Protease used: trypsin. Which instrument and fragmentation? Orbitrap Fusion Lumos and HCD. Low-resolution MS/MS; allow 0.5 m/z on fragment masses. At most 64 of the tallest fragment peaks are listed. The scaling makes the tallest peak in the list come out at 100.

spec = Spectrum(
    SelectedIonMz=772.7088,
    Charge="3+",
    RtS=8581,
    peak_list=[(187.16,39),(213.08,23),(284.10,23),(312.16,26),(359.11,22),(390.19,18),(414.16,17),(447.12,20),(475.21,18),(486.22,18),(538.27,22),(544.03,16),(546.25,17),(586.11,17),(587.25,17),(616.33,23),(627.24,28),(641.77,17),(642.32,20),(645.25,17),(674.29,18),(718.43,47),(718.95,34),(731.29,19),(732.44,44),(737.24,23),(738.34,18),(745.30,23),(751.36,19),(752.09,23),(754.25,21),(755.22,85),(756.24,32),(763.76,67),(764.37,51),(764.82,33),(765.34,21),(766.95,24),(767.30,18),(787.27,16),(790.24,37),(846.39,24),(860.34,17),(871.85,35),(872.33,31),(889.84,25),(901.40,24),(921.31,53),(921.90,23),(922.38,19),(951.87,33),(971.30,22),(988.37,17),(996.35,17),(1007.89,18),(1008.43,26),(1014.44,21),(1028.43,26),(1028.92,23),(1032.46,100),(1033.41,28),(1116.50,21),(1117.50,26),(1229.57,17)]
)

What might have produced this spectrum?
- YPDVVTDPM[+15.9949]HIWDDIITNR | 0.90

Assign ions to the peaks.
390.19 (y3), 616.33 (y5), 731.29 (y6), 846.39 (y7), 1032.46 (y8), 641.77 (y10^2), 763.76 (y12^2), 871.85 (y14^2), 921.31 (y15^2), 971.30 (y16^2), 1028.43 (y17^2), 718.43 (y18^3), 475.21 (b4), 790.24 (b7), 586.11 (b10^2), 486.22 (y4-17), 546.25 (a5), 1014.44 (b17^2 or y8-18), 766.95 (p-18^3), 1033.41 (y8+i)

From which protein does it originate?
DNA-dependent protein kinase catalytic subunit (Prkdc, P97313), residues 3169 to 3187.